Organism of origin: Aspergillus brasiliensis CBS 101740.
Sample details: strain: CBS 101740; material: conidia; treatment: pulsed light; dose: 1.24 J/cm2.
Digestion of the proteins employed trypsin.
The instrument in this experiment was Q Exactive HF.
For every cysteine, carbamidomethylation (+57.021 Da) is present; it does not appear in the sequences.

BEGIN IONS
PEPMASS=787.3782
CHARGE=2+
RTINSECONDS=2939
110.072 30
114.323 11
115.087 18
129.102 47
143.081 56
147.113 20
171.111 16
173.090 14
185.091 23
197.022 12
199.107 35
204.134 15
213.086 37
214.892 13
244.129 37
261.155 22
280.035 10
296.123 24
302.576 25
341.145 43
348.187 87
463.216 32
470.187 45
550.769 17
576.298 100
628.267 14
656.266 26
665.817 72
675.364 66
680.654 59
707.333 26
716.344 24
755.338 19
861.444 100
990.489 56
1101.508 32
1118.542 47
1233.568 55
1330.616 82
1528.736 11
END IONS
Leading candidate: AATPN[Deamidated]QEWVLDSGGK
Confidence: 0.95
Calculated monoisotopic mass: 1572.7420 Da; Mass error: -0.1 ppm; Share of listed intensity explained: 86%; From protein: T6SS Phospholipase effector Tle1-like catalytic domain-containing protein (ASPBRDRAFT_167625, A0A1L9V2E8); Protein positions: 372-386; Species: Aspergillus brasiliensis; Precursor neutral mass: 1572.742 Da
Peak labels: 147.113 is y1+, 204.134 is y2+, 261.155 is y3+, 348.187 is y4+, 463.216 is y5+, 576.298 is y6+, 675.364 is y7+, 861.444 is y8+, 990.489 is y9+, 1118.542 is y10+, 1233.568 is y11+, 1330.616 is y12+, 665.817 is y12++, 716.344 is y13++, 143.081 is b2+, 244.129 is b3+, 129.102 is y1-H2O+, 1101.508 is y10-NH3+, 550.769 is y10-H2O++, 707.333 is y13-H2O++, 115.087 is a2+, 171.111 is internal TP-CO, 173.090 is internal AT, 185.091 is internal PN[Deamidated]-CO, 199.107 is internal TP, 213.086 is internal PN[Deamidated], 341.145 is internal PN[Deamidated]Q, 470.187 is internal PN[Deamidated]QE, 656.266 is internal PN[Deamidated]QEW, 755.338 is internal PN[Deamidated]QEWV